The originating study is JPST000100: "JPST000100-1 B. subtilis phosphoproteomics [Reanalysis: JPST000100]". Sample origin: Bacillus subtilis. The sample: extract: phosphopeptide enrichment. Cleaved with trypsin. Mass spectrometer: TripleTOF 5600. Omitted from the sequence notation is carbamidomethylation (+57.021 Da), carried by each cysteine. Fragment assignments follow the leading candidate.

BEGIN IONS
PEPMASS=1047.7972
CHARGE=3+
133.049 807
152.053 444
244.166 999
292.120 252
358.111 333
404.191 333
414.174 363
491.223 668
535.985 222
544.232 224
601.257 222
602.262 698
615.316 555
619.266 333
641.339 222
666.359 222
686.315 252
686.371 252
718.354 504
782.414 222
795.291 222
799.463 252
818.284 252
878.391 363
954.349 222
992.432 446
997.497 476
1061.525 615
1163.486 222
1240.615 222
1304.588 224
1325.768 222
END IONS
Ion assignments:
244.166 y2+ +PK
404.191 y3+ +C
491.223 y4+ +S
718.354 y6+ +VQ
878.391 y7+ +C
992.432 y8+ +N
615.316 b5+
1304.588 b12+
602.262 y5-NH3+
782.414 b7-NH3+
997.497 b9-CH4SO+
Candidate: SERLEALM[Oxidation]DEGGLADCGNSQNCVQSCPK
How sure: highly likely, 90%
Not ruled out: n/a
Elemental formula: C122H201N39O50S4
Matched intensity: 46%
Bonds covered: 8 of 27
Species: Bacillus subtilis
Order taken from the database: S1-E5, A6-G12, L13-Q20, V23-Q24, P27-K28